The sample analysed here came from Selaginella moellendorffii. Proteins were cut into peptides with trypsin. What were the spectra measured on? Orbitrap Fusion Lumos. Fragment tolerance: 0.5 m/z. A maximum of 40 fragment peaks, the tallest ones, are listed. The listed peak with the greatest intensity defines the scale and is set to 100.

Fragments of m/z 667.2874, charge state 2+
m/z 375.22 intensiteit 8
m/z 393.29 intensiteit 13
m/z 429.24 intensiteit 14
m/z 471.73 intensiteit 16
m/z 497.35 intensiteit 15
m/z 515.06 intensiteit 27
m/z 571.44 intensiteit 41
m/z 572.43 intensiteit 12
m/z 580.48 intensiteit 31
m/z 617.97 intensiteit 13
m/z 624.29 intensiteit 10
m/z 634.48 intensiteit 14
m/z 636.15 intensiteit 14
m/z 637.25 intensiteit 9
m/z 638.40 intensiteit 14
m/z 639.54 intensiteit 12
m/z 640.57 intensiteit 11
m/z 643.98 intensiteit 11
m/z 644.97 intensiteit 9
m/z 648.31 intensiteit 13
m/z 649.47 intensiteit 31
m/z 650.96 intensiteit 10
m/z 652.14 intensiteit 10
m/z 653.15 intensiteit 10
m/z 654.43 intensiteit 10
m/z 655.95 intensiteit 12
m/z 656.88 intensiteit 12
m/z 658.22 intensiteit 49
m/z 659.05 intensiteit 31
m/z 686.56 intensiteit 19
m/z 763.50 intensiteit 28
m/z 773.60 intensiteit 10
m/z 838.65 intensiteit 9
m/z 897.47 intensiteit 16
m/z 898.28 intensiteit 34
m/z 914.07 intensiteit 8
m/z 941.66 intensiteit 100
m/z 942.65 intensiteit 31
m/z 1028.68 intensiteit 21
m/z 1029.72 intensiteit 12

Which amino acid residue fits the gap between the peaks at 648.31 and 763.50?
The observed gap, 115.19, agrees with the residue mass of aspartate (D), 115.03.

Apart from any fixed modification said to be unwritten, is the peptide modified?
No, nothing to report.

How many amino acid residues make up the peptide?
It contains 13 residues.

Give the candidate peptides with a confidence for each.
SSMSPASDPSPDR
Certainty: confident, 99%

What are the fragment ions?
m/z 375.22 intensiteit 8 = b4-H2O
m/z 393.29 intensiteit 13 = b4
m/z 429.24 intensiteit 14 = ?
m/z 471.73 intensiteit 16 = ?
m/z 497.35 intensiteit 15 = ?
m/z 515.06 intensiteit 27 = y10++
m/z 571.44 intensiteit 41 = y5
m/z 572.43 intensiteit 12 = y5 isotope
m/z 580.48 intensiteit 31 = y11++
m/z 617.97 intensiteit 13 = ?
m/z 624.29 intensiteit 10 = ?
m/z 634.48 intensiteit 14 = ?
m/z 636.15 intensiteit 14 = ?
m/z 637.25 intensiteit 9 = ?
m/z 638.40 intensiteit 14 = ?
m/z 639.54 intensiteit 12 = ?
m/z 640.57 intensiteit 11 = ?
m/z 643.98 intensiteit 11 = ?
m/z 644.97 intensiteit 9 = ?
m/z 648.31 intensiteit 13 = b7
m/z 649.47 intensiteit 31 = ?
m/z 650.96 intensiteit 10 = ?
m/z 652.14 intensiteit 10 = ?
m/z 653.15 intensiteit 10 = ?
m/z 654.43 intensiteit 10 = ?
m/z 655.95 intensiteit 12 = ?
m/z 656.88 intensiteit 12 = ?
m/z 658.22 intensiteit 49 = prec-H2O++
m/z 659.05 intensiteit 31 = ?
m/z 686.56 intensiteit 19 = y6
m/z 763.50 intensiteit 28 = b8
m/z 773.60 intensiteit 10 = y7
m/z 838.65 intensiteit 9 = ?
m/z 897.47 intensiteit 16 = ?
m/z 898.28 intensiteit 34 = ?
m/z 914.07 intensiteit 8 = ?
m/z 941.66 intensiteit 100 = y9
m/z 942.65 intensiteit 31 = y9 isotope
m/z 1028.68 intensiteit 21 = y10
m/z 1029.72 intensiteit 12 = y10 isotope

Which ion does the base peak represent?
The peak at m/z 941.66 is y9: the last 9 residues (PASDPSPDR), charge 1+.

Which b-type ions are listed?
b4, b7 and b8.